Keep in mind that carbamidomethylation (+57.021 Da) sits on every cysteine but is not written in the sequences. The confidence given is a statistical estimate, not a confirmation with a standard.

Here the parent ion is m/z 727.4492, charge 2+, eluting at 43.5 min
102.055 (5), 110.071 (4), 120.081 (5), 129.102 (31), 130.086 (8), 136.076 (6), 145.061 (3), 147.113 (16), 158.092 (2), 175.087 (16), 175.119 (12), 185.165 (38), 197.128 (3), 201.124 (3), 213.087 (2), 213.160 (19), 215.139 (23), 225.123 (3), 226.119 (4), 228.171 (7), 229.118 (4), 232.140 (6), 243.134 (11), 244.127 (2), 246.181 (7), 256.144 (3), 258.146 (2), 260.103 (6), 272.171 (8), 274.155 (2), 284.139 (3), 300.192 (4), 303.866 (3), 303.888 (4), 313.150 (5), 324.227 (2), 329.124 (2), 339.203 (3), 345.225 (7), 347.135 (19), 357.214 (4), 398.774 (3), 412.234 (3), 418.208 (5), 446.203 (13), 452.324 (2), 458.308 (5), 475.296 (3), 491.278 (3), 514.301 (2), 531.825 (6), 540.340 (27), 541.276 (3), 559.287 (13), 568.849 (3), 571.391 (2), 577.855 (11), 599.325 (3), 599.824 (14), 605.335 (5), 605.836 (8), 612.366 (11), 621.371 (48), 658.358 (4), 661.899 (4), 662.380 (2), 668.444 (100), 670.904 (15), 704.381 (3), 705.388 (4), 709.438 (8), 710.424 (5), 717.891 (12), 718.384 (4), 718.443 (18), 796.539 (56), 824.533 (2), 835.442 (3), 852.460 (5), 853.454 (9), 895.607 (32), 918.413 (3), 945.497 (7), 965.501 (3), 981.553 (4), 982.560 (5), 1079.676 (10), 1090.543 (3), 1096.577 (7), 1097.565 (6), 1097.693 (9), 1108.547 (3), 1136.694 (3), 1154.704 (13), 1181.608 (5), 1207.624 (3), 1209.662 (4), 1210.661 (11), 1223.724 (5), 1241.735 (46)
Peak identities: 175.119 y1 +R; 232.140 y2 +G; 345.225 y3 +I; 458.308 y4 +I; 571.391 y5 +I; 668.444 y6 +P; 796.539 y7 +K; 398.774 y7 2+; 895.607 y8 +V; 1154.704 y10 +GW[Oxidation]; 577.855 y10 2+; 1241.735 y11 +S; 621.371 y11 2+; 670.904 y12 2+ +V; 213.160 b2 +LV; 300.192 b3 +S; 357.214 b4 +G; 559.287 b5 +W[Oxidation]; 658.358 b6 +V; 158.092 y1-NH3; 1223.724 y11-H2O; 612.366 y11-H2O 2+; 661.899 y12-H2O 2+; 339.203 b4-H2O; 541.276 b5-H2O; 185.165 a2; 718.443 precursor-H2O 2+; 145.061 internal SG; 226.119 internal VSG-H2O; 228.171 internal VK; 244.127 internal VSG; 260.103 internal GW[Oxidation]; 324.227 internal PII; 329.124 internal SGW[Oxidation]-H2O; 347.135 internal SGW[Oxidation]; 446.203 internal VSGW[Oxidation]; 452.324 internal KPII
Assignment: LVSGW[Oxidation]VKPIIIGR (0.90)
Monoisotopic mass: 1452.8817 Da | Precursor error: +1.5 ppm | Explained intensity: 58% | Cleavages seen: 12 of 12 | Neutral mass: 1452.884 Da

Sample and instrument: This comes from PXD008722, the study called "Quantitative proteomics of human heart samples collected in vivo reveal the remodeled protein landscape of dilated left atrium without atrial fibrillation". The sample originates from Homo sapiens. The sample was digested using trypsin. Acquired on Q Exactive with HCD.